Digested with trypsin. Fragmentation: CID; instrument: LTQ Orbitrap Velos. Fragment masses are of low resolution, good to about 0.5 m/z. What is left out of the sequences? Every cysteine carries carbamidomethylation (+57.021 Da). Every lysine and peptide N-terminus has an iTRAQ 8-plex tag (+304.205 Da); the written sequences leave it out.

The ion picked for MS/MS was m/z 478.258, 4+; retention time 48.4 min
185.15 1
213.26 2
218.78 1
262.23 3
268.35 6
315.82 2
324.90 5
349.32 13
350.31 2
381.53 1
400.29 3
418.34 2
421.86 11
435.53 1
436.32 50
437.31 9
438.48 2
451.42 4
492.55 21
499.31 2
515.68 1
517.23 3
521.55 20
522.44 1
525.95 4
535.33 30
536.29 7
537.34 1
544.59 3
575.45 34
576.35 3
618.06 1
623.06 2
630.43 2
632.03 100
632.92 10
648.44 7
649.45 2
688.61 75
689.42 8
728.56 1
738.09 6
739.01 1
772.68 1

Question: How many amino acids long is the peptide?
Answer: 14 residues in total.

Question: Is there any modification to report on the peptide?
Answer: No modifications to list.

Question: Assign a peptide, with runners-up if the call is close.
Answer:
- SEREDEVLLVSSSR (prob. 99%)

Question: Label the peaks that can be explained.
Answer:
* 262.23 = y2 +SR
* 349.32 = y3 +S
* 436.32 = y4 +S
* 535.33 = y5 +V
* 268.35 = y5 2+
* 648.44 = y6 +L
* 324.90 = y6 2+
* 525.95 = b6 2+
* 575.45 = b7 2+ +V
* 632.03 = b8 2+ +L
* 688.61 = b9 2+ +L
* 738.09 = b10 2+ +V
* 421.86 = y8-H2O 2+
* 623.06 = b8-H2O 2+
* 350.31 = y3 13C
* 437.31 = y4 13C
* 536.29 = y5 13C

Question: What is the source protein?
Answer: Diphosphoinositol polyphosphate phosphohydrolase 3-alpha (Nudt11, D3ZYH3, Rattus norvegicus), residues 27 to 40.

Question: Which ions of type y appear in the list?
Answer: y2, y3, y4, y5 and y6.